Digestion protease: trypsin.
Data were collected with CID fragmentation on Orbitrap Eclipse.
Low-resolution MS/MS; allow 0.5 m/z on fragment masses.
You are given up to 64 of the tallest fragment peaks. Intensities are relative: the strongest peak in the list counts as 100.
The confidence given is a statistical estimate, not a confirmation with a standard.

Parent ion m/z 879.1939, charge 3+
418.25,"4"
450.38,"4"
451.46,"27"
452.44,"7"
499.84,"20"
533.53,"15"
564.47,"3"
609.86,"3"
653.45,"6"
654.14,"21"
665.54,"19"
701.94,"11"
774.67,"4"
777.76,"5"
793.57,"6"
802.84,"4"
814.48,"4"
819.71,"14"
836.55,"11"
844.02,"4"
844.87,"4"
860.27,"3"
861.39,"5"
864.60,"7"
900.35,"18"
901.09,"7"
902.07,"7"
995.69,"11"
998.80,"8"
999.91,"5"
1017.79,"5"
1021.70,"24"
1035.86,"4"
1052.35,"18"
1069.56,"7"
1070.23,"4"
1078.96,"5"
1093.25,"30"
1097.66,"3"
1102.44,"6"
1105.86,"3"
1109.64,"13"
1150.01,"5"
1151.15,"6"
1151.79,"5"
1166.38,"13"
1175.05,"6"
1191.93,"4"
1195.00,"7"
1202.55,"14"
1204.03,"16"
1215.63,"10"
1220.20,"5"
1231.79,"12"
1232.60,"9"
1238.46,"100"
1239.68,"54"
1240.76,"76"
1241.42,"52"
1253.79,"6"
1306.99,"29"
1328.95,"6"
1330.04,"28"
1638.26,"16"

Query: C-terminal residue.
Residue: lysine (K).

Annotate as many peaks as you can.
  451.46 y(1) +K(tmtpro)
  998.80 y(3) +K(tmtpro)D
  1330.04 y(6) +SED
  665.54 y(6)^2+
  995.69 y(9)^2+ +K(tmtpro)LD
  1052.35 y(10)^2+ +I
  701.94 y(10)^3+
  1109.64 y(11)^2+ +D
  533.53 b(2) +(tmtpro)-LD
  1078.96 b(4) +IK(tmtpro)
  1191.93 b(5) +L
  1306.99 b(6) +D
  654.14 b(6)^2+
  819.71 b(9)^2+ +SED
  1035.86 b(10)^2+ +K(tmtpro)
  1093.25 b(11)^2+ +D
  452.44 y(1) isotope
  999.91 y(3) isotope

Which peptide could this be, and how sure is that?
(tmtpro)-LDIK(tmtpro)LDSEDK(tmtpro)DK(tmtpro)
Estimated confidence: 0.99
Also possible: -

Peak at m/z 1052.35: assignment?
m/z 1052.35 is identified as y(10)^2+, representing the last 10 residues (IKLDSEDKDK), charge 2+.

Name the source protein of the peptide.
Elongation factor 2 (EEF2, P13639), residues 319 to 330.